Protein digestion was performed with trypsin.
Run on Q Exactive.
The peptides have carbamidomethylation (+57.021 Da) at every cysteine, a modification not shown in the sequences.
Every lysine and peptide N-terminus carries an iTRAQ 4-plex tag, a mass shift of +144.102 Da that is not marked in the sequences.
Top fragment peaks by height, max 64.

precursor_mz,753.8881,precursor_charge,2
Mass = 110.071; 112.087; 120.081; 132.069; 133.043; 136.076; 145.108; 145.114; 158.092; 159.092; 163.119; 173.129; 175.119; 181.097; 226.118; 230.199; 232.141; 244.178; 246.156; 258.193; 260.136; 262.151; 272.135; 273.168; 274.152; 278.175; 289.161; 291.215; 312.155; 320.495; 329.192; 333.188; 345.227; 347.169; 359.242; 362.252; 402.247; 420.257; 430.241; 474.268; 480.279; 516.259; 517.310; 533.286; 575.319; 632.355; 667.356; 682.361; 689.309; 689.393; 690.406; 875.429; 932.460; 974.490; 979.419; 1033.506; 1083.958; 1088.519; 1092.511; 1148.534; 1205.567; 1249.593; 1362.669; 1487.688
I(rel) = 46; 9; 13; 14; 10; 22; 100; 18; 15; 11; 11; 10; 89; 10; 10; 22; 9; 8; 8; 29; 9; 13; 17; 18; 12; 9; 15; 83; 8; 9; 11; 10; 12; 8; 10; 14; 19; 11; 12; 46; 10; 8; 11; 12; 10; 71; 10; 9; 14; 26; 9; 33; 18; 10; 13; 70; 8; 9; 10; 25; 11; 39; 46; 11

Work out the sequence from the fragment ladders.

The 2+ precursor at m/z 753.8881 corresponds to a neutral mass of 1505.762 Da.

y series, C-terminal end first, starting from the mass of water plus a proton (19.018):
y1 175.119: +156.101 = R
y2 289.161: +114.042 = N
y3 402.247: +113.086 = L/I
y4 533.286: +131.039 = M
y5 632.355: +99.069 = V
y(n) 932.460: +300.105 = a gap consistent with H + Y, or N + W
y(n) 1033.506: +101.046 = T
y(n) 1148.534: +115.028 = D
y(n) 1249.593: +101.059 = T
End of the y ladder to MH+: 257.18 = L/I with the terminal +144.10

b-ion ladder, read starting at the N-terminus, from a single proton (1.007):
b1 258.193: +257.186 = L/I with the terminal +144.10
b2 359.242: +101.049 = T
b3 474.268: +115.026 = D
b4 575.319: +101.051 = T
b(n) 875.429: +300.110 = a gap consistent with H + Y, or N + W
b(n) 974.490: +99.061 = V

Result: LTDT[300.110 Da]VMLNR, incomplete where a mass is shown. Leu and Ile weigh the same, so both are written L.

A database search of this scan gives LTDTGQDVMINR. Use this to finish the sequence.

300.110 = GQD (calculated 300.107)
Calculated mass 1505.763 Da; observed 1505.762 Da.

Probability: 99%
Peak assignments: 112.087: Imm-R-17 | 145.108: tag ion | 158.092: y1-17 | 175.119: y1 | 230.199: a1 | 258.193: b1 | 272.135: y2-17 | 289.161: y2 | 359.242: b2 | 402.247: y3 | 474.268: b3 | 516.259: y4-17 | 533.286: y4 | 575.319: b4 | 632.355: y5 | 875.429: b7 | 932.460: y8 | 974.490: b8 | 1033.506: y9 | 1088.519: b9-17 | 1148.534: y10 | 1249.593: y11